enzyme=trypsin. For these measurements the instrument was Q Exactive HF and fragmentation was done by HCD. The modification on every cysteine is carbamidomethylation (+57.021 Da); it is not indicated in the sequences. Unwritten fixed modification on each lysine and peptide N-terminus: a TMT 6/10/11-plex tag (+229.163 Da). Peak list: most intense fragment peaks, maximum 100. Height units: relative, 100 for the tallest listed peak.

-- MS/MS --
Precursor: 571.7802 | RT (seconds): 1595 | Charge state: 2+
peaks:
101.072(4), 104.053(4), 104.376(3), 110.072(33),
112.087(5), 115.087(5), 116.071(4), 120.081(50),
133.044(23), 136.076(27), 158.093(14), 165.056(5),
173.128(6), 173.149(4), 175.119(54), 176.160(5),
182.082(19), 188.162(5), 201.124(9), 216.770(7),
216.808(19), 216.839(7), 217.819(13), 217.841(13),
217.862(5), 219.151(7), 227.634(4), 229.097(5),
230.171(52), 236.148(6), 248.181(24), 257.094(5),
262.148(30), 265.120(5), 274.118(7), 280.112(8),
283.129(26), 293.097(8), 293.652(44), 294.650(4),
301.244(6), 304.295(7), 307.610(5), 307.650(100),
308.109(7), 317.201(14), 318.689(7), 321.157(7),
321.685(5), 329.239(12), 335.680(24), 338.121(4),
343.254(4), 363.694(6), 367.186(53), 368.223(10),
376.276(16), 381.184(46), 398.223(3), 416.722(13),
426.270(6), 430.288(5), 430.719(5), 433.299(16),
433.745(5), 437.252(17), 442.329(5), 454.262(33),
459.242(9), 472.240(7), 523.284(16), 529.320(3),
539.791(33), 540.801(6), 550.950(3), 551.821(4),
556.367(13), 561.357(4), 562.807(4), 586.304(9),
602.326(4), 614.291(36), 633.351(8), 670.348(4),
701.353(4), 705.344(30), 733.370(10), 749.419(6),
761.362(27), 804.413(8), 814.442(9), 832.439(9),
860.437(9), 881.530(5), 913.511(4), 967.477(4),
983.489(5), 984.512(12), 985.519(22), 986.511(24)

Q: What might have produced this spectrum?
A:
  SHCFVTY - 95%

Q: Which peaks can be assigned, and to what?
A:
110.072	imm H
120.081	imm F
133.044	imm C(cam)
136.076	imm Y
182.082	y1
230.171	whole tag
265.120	y2-H2O
283.129	y2
317.201	b1
381.184	b4(2+)
426.270	a2
430.719	b5(2+)
454.262	b2
472.240	b6-H2O(2+)
586.304	a3
614.291	b3
733.370	a4
761.362	b4
832.439	a5
860.437	b5